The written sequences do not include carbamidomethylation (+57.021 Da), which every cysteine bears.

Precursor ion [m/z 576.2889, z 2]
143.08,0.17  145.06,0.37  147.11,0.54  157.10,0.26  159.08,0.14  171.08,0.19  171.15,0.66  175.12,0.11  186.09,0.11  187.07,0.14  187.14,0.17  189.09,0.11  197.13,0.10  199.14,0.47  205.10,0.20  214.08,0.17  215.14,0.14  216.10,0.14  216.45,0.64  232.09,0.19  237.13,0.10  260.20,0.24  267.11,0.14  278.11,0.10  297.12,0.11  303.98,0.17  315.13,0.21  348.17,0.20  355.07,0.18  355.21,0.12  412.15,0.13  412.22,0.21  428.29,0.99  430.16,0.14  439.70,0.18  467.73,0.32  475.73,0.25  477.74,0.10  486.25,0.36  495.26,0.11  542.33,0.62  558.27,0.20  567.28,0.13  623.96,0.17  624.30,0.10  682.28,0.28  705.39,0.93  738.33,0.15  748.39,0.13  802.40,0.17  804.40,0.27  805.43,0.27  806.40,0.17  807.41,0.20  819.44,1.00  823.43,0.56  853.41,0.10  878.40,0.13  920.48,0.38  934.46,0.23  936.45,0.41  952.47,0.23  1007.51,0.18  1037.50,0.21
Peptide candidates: unidentified
Precursor neutral mass: 1150.563 Da

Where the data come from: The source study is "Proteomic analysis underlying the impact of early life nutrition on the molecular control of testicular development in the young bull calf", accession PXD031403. In terms of species, the sample is from Bos taurus. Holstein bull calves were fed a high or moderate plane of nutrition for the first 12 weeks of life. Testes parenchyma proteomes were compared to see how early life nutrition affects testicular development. Experimental condition: material: testes parenchyma. The proteins underwent trypsin digestion. Acquisition details: instrument Q Exactive, fragmentation HCD.